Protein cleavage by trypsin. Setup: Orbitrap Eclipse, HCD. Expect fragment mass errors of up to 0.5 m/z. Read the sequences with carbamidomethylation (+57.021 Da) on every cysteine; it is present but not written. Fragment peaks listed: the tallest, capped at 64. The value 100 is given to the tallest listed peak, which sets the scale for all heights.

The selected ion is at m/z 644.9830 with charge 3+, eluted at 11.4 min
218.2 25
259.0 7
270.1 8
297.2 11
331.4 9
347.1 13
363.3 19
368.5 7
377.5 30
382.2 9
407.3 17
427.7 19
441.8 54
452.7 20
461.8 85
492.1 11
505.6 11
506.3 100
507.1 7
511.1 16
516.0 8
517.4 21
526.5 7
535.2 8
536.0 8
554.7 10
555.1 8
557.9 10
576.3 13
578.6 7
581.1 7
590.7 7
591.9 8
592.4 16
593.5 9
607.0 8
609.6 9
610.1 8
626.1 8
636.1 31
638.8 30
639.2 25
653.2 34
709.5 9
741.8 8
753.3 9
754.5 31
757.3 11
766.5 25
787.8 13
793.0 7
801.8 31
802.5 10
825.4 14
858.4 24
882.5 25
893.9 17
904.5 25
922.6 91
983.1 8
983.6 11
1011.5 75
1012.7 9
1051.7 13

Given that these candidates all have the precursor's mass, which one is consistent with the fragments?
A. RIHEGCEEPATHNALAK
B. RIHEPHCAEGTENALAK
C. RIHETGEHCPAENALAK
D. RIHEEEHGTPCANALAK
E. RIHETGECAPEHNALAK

Option A, RIHEGCEEPATHNALAK. Matching b and y ions: 29 for A, 12 for B, 13 for C, 13 for D and 16 for E.

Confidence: near certain
Assigned peaks: y2+ +AK (218.2), y3+ +L (331.4), y7+ (754.5), y8+ +A (825.4), y9+ +P (922.6), y9++ (461.8), y10+ +E (1051.7), y10++ (526.5), b3+ +RIH (407.3), b5++ +EG (297.2), b6+ +C (753.3), b6++ (377.5), b7+ +E (882.5), b7++ (441.8), b8+ +E (1011.5), b8++ (506.3), b12++ (709.5), b13++ +N (766.5), b14++ +A (801.8), b15++ +L (858.4), b16++ +A (893.9), b13-H2O++ (757.3), b14-H2O++ (793.0), p-H2O+++ (639.2)